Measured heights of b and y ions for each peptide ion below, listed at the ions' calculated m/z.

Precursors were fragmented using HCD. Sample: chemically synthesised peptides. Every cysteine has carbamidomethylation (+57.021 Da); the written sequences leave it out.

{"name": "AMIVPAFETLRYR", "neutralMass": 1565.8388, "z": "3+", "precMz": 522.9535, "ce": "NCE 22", "peaks": [[175.119,0.5,"y1"],[203.085,20.0,"b2"],[316.169,17.2,"b3"],[415.237,5.3,"b4"],[492.767,0.3,"y7^2"],[494.283,0.4,"y3"],[528.285,1.1,"y8^2"],[576.812,91.2,"y9^2"],[626.346,45.1,"y10^2"],[682.888,100.0,"y11^2"],[748.408,2.0,"y12^2"]]}

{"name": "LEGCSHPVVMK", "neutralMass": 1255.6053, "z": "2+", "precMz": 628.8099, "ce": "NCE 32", "peaks": [[147.113,51.8,"y1"],[243.134,55.2,"b2"],[278.153,54.9,"y2"],[300.155,9.0,"b3"],[355.705,2.8,"y6^2"],[377.222,28.8,"y3"],[399.221,4.1,"y7^2"],[440.703,4.5,"b8^2"],[460.186,5.0,"b4"],[476.290,5.4,"y4"],[479.236,12.7,"y8^2"],[490.237,7.4,"b9^2"],[507.747,69.9,"y9^2"],[572.268,45.7,"y10^2"],[573.343,96.3,"y5"],[684.277,36.3,"b6"],[710.402,20.9,"y6"],[781.330,3.4,"b7"],[797.434,33.4,"y7"],[880.398,22.8,"b8"],[957.464,11.3,"y8"],[979.467,42.3,"b9"],[1014.486,100.0,"y9"],[1110.507,17.6,"b10"],[1143.529,22.8,"y10"]]}

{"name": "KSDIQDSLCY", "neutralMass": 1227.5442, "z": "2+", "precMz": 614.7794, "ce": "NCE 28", "peaks": [[182.081,64.0,"y1"],[216.134,0.8,"b2"],[286.656,1.2,"b5^2"],[331.161,3.1,"b3"],[342.112,82.7,"y2"],[344.169,1.7,"b6^2"],[387.685,6.9,"b7^2"],[444.245,7.8,"b4"],[455.196,3.5,"y3"],[524.242,3.4,"b9^2"],[542.228,1.5,"y4"],[572.304,9.5,"b5"],[687.331,13.6,"b6"],[774.363,31.4,"b7"],[785.313,3.4,"y6"],[887.447,100.0,"b8"],[1047.478,47.2,"b9"]]}

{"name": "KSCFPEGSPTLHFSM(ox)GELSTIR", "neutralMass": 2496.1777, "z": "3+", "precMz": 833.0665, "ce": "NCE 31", "peaks": [[175.119,92.5,"y1"],[216.134,20.7,"b2"],[376.165,18.5,"b3"],[476.283,13.9,"y4"],[523.233,41.5,"b4"],[647.316,51.6,"y11^2"],[671.316,60.2,"b12^2"],[744.851,40.6,"b13^2"],[775.431,28.1,"y7"],[788.367,30.7,"b14^2"],[802.909,31.6,"y14^2"],[874.935,32.5,"y16^2"],[893.382,22.3,"b8"],[922.466,25.8,"y8"],[987.983,100.0,"y18^2"],[1009.498,80.9,"y9"],[1061.517,21.3,"y19^2"],[1091.483,34.9,"b10"],[1105.498,18.2,"b20^2"],[1141.533,20.1,"y20^2"],[1156.567,68.8,"y10"],[1185.049,34.5,"y21^2"],[1204.567,52.4,"b11"],[1293.626,20.1,"y11"]]}

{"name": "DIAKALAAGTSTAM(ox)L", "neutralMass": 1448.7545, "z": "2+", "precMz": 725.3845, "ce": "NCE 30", "peaks": [[132.102,1.9,"y1"],[229.118,22.9,"b2"],[279.137,100.0,"y2"],[300.155,10.3,"b3"],[342.208,2.2,"b7^2"],[350.174,26.8,"y3"],[377.727,1.1,"b8^2"],[406.237,3.7,"b9^2"],[428.250,8.6,"b4"],[451.222,8.6,"y4"],[456.761,23.8,"b10^2"],[499.287,24.7,"b5"],[538.254,6.3,"y5"],[550.801,1.2,"b12^2"],[586.320,2.1,"b13^2"],[612.372,29.3,"b6"],[639.302,2.5,"y6"],[659.837,1.2,"b14^2"],[683.409,23.4,"b7"],[696.323,6.7,"y7"],[754.446,21.7,"b8"],[767.360,9.5,"y8"],[811.467,11.2,"b9"],[838.398,6.5,"y9"],[912.515,12.4,"b10"],[999.547,3.4,"b11"],[1100.595,3.8,"b12"],[1150.614,2.2,"y12"],[1171.632,7.5,"b13"],[1221.651,2.3,"y13"]]}

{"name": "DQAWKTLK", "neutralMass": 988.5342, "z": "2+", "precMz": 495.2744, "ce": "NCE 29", "peaks": [[147.113,27.4,"y1"],[244.093,76.6,"b2"],[260.197,8.6,"y2"],[315.130,20.6,"b3"],[361.245,18.7,"y3"],[373.732,5.2,"y6^2"],[437.761,15.8,"y7^2"],[489.340,20.8,"y4"],[501.209,5.3,"b4"],[629.304,1.1,"b5"],[675.419,40.0,"y5"],[730.352,7.5,"b6"],[746.456,100.0,"y6"],[843.436,5.2,"b7"],[874.515,2.1,"y7"]]}

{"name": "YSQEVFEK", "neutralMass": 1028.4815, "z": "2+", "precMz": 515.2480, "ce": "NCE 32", "peaks": [[147.113,30.8,"y1"],[251.103,35.8,"b2"],[261.650,1.0,"y4^2"],[276.155,30.2,"y2"],[379.161,3.8,"b3"],[390.200,3.8,"y6^2"],[423.224,82.0,"y3"],[433.716,2.8,"y7^2"],[508.204,6.3,"b4"],[522.292,42.8,"y4"],[607.272,1.4,"b5"],[651.335,44.7,"y5"],[754.341,0.4,"b6"],[779.393,43.3,"y6"],[866.425,100.0,"y7"]]}

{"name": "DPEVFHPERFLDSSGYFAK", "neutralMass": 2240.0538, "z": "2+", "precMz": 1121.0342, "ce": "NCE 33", "peaks": [[147.113,15.1,"y1"],[218.150,14.9,"y2"],[342.130,24.0,"b3"],[365.218,15.1,"y3"],[441.198,19.7,"b4"],[588.266,17.2,"b5"],[672.335,13.3,"y6"],[725.325,12.5,"b6"],[759.367,17.8,"y7"],[857.397,19.1,"b15^2"],[938.929,21.4,"b16^2"],[950.473,11.6,"y16^2"],[1012.463,15.6,"b17^2"],[1014.994,8.1,"y17^2"],[1063.521,100.0,"y18^2"],[1367.674,15.8,"b11"],[1482.701,16.2,"b12"],[1516.743,40.5,"y13"]]}

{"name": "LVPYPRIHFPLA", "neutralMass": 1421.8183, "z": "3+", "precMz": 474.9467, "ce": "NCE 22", "peaks": [[203.139,0.4,"y2"],[213.160,15.4,"b2"],[300.192,6.5,"y3"],[447.260,2.4,"y4"],[475.782,4.3,"y8^2"],[557.314,0.8,"y9^2"],[562.324,0.9,"b9^2"],[570.329,0.4,"b5"],[605.840,100.0,"y10^2"],[655.374,2.2,"y11^2"],[950.557,3.6,"y8"]]}

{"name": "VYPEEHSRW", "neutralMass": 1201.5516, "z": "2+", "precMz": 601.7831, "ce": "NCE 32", "peaks": [[205.097,1.5,"y1"],[263.139,5.6,"b2"],[293.148,1.1,"y4^2"],[357.670,1.8,"y5^2"],[361.198,0.9,"y2"],[422.191,3.8,"y6^2"],[448.230,6.7,"y3"],[470.717,100.0,"y7^2"],[552.249,11.8,"y8^2"],[585.289,13.3,"y4"],[714.332,21.3,"y5"],[755.336,1.9,"b6"],[843.374,17.1,"y6"],[940.427,69.4,"y7"],[1103.490,1.7,"y8"]]}

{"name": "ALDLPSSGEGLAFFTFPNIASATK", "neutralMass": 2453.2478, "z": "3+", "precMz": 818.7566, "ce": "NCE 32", "peaks": [[147.113,8.3,"y1"],[185.128,20.4,"b2"],[300.155,85.8,"b3"],[401.227,17.4,"y8^2"],[406.230,14.5,"y4"],[413.239,9.9,"b4"],[477.267,10.7,"y5"],[801.446,100.0,"y8"],[927.442,7.2,"b10"],[948.515,29.5,"y9"],[1040.526,7.5,"b11"],[1049.563,27.6,"y10"],[1111.563,15.6,"b12"],[1196.631,16.3,"y11"],[1258.631,21.3,"b13"]]}